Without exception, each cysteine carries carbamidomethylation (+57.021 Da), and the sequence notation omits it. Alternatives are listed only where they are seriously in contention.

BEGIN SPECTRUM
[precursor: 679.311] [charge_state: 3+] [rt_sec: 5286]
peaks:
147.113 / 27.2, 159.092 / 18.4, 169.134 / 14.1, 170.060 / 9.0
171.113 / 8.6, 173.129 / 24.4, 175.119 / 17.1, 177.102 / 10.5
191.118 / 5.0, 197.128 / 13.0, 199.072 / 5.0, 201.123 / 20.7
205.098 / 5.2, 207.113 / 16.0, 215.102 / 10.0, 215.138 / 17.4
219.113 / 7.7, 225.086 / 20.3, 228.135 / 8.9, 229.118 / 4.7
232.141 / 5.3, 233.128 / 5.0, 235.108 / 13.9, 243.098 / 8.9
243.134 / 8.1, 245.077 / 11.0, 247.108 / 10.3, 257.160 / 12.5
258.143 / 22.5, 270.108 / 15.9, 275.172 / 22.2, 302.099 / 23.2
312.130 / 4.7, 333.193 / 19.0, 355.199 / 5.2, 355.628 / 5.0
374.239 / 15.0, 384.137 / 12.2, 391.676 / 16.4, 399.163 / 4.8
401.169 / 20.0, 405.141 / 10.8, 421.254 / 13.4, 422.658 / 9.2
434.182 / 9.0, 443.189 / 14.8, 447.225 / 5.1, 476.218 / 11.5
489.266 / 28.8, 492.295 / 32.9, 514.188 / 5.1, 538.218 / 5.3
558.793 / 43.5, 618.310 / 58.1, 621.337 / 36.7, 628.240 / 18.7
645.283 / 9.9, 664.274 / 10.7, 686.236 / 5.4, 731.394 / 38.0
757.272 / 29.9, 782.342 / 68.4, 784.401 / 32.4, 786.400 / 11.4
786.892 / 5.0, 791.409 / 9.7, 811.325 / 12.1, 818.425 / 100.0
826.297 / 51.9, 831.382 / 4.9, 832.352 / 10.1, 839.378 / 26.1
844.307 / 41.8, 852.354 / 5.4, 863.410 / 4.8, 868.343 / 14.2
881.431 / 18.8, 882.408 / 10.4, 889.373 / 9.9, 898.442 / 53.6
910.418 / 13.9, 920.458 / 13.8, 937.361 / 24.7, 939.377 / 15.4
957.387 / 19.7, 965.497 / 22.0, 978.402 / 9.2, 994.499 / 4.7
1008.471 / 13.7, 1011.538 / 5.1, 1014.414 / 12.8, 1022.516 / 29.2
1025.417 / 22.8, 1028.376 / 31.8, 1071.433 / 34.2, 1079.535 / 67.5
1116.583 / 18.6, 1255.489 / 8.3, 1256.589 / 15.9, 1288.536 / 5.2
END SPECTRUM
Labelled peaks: 147.11 y1; 228.14 int. LGG; 257.16 y2-H2O; 258.14 y2-NH3; 275.17 y2; 312.13 b3; 374.24 y3; 399.16 b4; 422.66 b8 2+; 489.27 y4; 514.19 b5; 618.31 y5; 731.39 y6; 757.27 b7; 818.43 y7; 826.30 b8-H2O; 844.31 b8; 939.38 b9-H2O; 957.39 b9; 965.50 y8; 1014.41 b10; 1022.52 y9; 1071.43 b11; 1079.54 y10
Hits:
  SSHSDNESLGGFSIEDVQK	99%
Matched intensity: 38%
Precursor neutral mass: 2034.911 Da

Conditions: Source organism: Homo sapiens. Sample conditions: material: peripheral blood mononuclear cell nuclear extract; treatment: none (nuclear proteome); extract: nuclear extract, FASP digest; method: label-free, SAX fractionation; fraction: SAX pH 3. The data were collected using HCD fragmentation.